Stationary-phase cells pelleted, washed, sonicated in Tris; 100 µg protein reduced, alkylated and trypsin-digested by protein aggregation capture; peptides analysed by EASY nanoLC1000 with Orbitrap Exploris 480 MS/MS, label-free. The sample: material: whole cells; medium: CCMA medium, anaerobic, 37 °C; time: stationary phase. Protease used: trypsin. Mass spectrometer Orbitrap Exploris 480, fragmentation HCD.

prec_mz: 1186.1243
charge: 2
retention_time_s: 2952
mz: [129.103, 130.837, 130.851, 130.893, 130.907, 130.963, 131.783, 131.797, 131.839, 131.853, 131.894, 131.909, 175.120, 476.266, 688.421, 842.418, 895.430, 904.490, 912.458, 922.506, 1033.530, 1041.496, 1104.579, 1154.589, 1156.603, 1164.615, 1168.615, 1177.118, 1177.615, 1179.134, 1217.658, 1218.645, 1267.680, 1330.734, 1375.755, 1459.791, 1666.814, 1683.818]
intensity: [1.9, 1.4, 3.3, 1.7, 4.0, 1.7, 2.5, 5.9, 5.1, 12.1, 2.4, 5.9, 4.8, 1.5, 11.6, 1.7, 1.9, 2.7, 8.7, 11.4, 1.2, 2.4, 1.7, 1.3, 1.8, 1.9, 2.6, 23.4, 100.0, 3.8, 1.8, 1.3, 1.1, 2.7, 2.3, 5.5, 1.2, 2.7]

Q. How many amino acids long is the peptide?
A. 21 residues.

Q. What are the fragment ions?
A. y(1) (175.120) | y(4) (476.266) | y(6) (688.421) | y(8) (904.490) | y(9) (1033.530) | y(10) (1104.579) | y(11) (1217.658) | y(12) (1330.734) | y(13) (1459.791) | y(16)++ (922.506) | b(8) (912.458) | b(9) (1041.496) | b(10) (1154.589) | b(11) (1267.680) | b(15) (1683.818) | b(15)++ (842.418) | b(8)-NH3 (895.430) | b(15)-NH3 (1666.814) | parent-H2O++ (1177.118) | parent-NH3++ (1177.615)

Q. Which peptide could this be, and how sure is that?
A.
1. QNAVDRLDEILAETDIVMVAR - 99%